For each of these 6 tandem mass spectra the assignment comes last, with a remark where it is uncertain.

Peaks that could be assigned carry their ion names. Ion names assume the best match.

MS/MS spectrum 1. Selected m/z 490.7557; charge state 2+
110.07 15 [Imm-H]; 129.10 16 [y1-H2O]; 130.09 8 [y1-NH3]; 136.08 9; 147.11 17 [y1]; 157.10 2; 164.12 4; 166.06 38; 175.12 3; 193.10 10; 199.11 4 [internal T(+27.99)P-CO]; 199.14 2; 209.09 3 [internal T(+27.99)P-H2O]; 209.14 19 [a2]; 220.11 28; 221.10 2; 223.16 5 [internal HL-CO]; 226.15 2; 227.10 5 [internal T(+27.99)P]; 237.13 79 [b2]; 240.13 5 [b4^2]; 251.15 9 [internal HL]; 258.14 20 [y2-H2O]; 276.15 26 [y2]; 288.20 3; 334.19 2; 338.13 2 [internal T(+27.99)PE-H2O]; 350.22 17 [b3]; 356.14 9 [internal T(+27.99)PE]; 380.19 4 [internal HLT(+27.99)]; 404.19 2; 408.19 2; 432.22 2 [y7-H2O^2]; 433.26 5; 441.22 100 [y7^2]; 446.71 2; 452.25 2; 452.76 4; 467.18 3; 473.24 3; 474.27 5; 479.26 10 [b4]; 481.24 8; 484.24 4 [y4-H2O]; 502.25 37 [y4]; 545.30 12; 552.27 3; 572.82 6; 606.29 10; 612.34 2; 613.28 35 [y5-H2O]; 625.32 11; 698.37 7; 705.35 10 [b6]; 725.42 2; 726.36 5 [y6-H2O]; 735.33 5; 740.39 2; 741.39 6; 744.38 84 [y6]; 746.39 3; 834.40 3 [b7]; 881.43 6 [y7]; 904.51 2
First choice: VHLT(+27.99)PEEK, 0.90

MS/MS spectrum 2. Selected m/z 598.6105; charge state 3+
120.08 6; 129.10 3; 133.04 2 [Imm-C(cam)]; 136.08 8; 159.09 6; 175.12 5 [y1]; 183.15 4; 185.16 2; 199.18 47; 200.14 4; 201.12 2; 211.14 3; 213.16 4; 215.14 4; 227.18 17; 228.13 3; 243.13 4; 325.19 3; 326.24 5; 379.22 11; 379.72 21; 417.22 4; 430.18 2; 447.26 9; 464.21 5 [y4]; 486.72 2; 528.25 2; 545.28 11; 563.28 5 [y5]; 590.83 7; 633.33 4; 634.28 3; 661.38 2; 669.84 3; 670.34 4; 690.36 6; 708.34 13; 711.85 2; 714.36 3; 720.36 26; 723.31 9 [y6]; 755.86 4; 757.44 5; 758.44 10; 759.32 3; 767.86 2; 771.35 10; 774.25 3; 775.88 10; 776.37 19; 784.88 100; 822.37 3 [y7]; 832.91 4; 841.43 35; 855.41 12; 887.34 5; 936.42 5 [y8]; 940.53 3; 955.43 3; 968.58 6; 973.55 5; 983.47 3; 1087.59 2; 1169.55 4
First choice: LC(+57.02)EGVEAVNVC(+57.02)VSS(+27.99)SR, 0.15; alternatively LC(+57.02)EGVEAVNVC(+57.02)VS(+27.99)SSR, 0.15; alternatively LC(+57.02)EGVEAVNVC(+57.02)VSSS(+27.99)R, 0.15

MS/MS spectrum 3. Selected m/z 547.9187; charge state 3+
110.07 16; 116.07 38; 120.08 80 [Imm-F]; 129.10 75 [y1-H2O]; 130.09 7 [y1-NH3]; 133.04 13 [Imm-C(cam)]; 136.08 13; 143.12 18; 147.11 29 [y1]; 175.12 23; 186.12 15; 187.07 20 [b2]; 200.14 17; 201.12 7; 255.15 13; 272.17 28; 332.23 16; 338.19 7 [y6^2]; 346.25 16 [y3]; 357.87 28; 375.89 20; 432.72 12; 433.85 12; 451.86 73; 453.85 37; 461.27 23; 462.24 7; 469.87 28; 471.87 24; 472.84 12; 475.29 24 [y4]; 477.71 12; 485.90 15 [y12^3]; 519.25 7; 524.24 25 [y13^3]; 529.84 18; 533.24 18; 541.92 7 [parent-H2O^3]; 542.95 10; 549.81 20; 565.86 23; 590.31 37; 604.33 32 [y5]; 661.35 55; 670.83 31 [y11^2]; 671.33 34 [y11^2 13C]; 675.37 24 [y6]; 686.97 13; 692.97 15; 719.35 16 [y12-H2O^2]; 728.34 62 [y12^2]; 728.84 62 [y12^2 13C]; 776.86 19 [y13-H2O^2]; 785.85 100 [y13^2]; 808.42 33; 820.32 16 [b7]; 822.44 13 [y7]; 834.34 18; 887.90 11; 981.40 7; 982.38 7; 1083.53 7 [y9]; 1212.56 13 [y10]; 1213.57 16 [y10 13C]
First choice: ADDKETC(+57.02)FAEEGK(+14.02)K, 0.50; alternatively ADDKETC(+57.02)FAE(+14.02)EGKK, 0.15; alternatively ADDKETC(+57.02)FAEE(+14.02)GKK, 0.15; alternatively ADDKE(+14.02)TC(+57.02)FAEEGKK, 0.05

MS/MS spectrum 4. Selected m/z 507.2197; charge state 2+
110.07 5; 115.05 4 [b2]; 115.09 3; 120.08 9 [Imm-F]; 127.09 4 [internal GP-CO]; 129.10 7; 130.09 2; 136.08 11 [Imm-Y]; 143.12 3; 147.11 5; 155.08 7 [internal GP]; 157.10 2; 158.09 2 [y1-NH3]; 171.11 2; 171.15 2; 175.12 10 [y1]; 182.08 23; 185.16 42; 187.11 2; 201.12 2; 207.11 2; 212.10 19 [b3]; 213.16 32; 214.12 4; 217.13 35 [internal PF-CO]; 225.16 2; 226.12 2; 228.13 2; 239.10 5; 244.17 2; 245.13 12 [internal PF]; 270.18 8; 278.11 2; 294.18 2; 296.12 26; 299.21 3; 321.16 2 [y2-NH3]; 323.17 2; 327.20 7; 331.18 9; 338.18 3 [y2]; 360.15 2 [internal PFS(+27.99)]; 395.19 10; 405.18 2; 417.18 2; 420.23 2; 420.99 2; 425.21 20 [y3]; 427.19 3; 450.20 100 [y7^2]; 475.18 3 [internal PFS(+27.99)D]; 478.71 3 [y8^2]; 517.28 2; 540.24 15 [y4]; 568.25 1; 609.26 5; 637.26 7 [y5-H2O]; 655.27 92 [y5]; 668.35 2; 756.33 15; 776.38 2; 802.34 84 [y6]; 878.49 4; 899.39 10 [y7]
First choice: GGPFS(+27.99)DSYR, 0.90

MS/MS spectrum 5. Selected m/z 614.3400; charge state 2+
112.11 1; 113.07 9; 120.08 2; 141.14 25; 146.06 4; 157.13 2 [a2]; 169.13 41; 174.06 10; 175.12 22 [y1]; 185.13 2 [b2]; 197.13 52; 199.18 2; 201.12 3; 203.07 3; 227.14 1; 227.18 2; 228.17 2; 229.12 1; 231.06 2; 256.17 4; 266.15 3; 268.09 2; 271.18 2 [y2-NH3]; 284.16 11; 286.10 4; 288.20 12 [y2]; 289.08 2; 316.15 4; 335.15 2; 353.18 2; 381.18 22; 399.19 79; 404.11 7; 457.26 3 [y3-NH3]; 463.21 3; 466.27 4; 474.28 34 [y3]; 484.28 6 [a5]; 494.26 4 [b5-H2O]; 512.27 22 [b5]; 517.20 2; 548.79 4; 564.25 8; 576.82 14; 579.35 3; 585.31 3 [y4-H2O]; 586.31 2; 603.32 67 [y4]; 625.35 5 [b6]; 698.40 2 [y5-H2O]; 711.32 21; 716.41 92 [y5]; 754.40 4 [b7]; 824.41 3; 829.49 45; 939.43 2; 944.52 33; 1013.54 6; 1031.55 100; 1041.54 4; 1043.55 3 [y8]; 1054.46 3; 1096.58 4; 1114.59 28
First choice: ALSPE(+14.02)LEWLR, 0.75

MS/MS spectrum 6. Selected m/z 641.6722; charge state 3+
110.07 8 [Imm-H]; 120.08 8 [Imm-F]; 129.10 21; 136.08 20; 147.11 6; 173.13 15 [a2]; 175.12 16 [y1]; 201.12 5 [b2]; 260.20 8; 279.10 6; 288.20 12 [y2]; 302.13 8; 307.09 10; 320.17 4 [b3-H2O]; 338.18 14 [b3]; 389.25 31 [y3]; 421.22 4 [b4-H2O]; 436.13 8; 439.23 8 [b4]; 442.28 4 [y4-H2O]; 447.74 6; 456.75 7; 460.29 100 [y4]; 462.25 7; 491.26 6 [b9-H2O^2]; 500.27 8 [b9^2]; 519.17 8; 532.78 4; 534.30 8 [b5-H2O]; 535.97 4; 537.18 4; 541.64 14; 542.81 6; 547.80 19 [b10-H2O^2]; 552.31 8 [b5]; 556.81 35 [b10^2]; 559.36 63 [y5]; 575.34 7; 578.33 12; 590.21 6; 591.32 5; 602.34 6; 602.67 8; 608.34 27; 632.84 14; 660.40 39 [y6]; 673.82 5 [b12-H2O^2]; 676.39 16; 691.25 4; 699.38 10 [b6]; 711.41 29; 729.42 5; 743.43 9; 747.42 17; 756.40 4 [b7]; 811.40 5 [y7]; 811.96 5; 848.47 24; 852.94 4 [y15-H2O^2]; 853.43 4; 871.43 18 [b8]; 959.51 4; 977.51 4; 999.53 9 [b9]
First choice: SLHTLFGDKLC(+47.98)TVATLR, 0.90

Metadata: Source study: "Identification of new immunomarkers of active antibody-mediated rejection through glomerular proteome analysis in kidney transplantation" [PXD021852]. The material is from Homo sapiens. Cleaved with trypsin. Instrument used: Orbitrap Fusion Lumos.